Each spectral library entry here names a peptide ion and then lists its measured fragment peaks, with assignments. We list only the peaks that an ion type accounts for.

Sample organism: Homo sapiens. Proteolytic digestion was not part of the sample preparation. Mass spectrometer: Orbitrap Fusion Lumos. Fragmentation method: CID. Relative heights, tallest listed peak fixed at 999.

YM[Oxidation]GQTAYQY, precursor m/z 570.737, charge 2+
182.081	389	y1
292.129	337	y2-H2O
310.140	311	y2
473.204	837	y3
496.187	239	b4
544.245	336	y4
645.287	157	y5
650.262	149	b6-H2O
668.271	999	b6
831.336	457	b7
913.408	927	y8-CH4SO
959.388	864	b8
Conf.: very strong, 99%

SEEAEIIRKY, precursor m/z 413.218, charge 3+
182.081	20	y1
189.087	102	a2
199.071	17	b2-H2O
217.082	152	b2
346.124	13	b3
346.726	60	y5(2+)
446.766	132	y7(2+)
502.282	220	y8-H2O(2+)
511.288	999	y8(2+)
566.804	53	y9-H2O(2+)
575.808	49	y9(2+)
579.360	12	y4
Conf.: very strong, 99%

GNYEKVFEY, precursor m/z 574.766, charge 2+
182.081	240	y1
277.118	75	internal-FE
293.113	307	y2-H2O
311.123	75	y2
335.134	67	b3
447.150	47	b4-NH3
458.192	171	y3
464.178	83	b4
475.718	48	b8-NH3(2+)
484.231	57	b8(2+)
484.729	57	b8(2+) isotope
489.235	111	y7(2+)
504.285	71	internal-EKVF
539.254	86	y4-H2O
592.272	59	b5
685.354	185	y5
691.341	279	b6
814.398	229	y6
821.385	49	b7-NH3
838.410	471	b7
950.428	111	b8-NH3
967.453	999	b8
977.462	209	y7
Conf.: very strong, 99%

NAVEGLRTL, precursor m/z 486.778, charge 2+
158.092	130	a2
186.087	158	b2
267.145	60	b3-H2O
285.156	601	b3
362.193	356	b7-NH3(2+)
389.251	276	y3
414.199	192	b4
559.356	358	y5
584.305	140	b6
688.399	999	y6
740.407	225	b7
787.467	456	y7
Conf.: very strong, 99%

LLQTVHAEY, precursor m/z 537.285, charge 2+
182.081	426	y1
199.181	476	a2
227.175	482	b2
293.113	837	y2-H2O
311.123	336	y2
415.195	216	y7-H2O(2+)
424.200	228	y7(2+)
719.338	773	y6
829.386	296	y7-H2O
830.373	294	y7-NH3
847.392	999	y7
892.495	901	b8
Conf.: very strong, 99%

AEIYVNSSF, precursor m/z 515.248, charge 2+
166.086	34	y1
201.087	17	b2
202.082	26	internal-NS
253.118	24	y2
289.114	18	internal-NSS
314.171	36	b3
322.140	11	y3-H2O
340.150	112	y3
436.182	57	y4-H2O
437.163	22	y4-NH3
449.239	17	a4
454.193	913	y4
477.234	99	b4
536.235	14	y5-NH3
548.308	37	a5
553.262	115	y5
558.292	26	b5-H2O
576.303	999	b5
690.346	157	b6
716.325	55	y6
777.379	14	b7
846.399	16	b8-H2O
847.386	19	b8-NH3
864.409	66	b8
Conf.: very strong, 99%